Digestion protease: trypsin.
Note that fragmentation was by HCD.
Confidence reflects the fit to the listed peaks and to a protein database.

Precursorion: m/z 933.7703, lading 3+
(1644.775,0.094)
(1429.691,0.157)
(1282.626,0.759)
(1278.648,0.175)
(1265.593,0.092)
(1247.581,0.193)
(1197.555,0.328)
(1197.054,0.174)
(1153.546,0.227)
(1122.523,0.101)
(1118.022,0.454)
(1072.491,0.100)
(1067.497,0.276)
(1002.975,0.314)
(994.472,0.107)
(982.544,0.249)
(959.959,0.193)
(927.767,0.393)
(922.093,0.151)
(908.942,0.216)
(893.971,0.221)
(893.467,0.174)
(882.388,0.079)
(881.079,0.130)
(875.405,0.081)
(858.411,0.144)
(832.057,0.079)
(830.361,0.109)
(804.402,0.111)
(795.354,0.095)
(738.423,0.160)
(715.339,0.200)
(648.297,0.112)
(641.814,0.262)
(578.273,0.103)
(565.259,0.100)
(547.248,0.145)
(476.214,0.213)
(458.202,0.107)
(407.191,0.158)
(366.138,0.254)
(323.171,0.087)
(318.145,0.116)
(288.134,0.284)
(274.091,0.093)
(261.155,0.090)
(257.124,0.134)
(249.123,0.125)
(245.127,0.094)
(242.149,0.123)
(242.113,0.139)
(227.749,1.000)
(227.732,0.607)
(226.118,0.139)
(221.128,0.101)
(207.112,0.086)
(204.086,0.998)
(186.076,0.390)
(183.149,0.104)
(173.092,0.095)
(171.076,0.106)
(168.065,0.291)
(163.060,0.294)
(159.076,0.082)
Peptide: ASFTSATESTTANTFPLLEDHTSENK
ID confidence: 99%
Modifications: none; Elemental formula: C119H183N31O47; Precursor error: +0.3 ppm; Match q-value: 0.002; Neutral mass: 2798.289 Da; Specificity: one end was not made by the enzyme; Order not shown by the fragments: A1-S2, N13-T14, P16-L17, L18-E19, T22-E24, N25-K26
Assigned peaks: 159.08 [b(2)], 173.09 [internal-AT], 221.13 [internal-FT-CO], 245.13 [internal-FP], 249.12 [internal-FT], 261.16 [y(2)], 288.13 [b(3)-H2O], 407.19 [b(4)], 476.21 [b(5)-H2O], 547.25 [b(6)-H2O], 565.26 [b(6)], 578.27 [y(5)], 641.81 [y(11)++], 648.30 [b(7)-H2O], 715.34 [y(6)], 795.35 [b(8)], 830.36 [y(7)], 832.06 [y(23)+++], 858.41 [y(15)++], 881.08 [y(24)+++], 882.39 [b(9)], 908.94 [y(16)++], 927.77 [p-H2O+++], 994.47 [y(18)-NH3++], 1002.98 [y(18)++], 1067.50 [y(19)++], 1072.49 [y(9)], 1118.02 [y(20)++], 1153.55 [y(21)++], 1197.05 [y(22)++], 1197.56 [y(22)++ 13C], 1247.58 [y(23)++], 1265.59 [y(11)-NH3], 1282.63 [y(11)], 1429.69 [y(12)], 1644.78 [y(14)]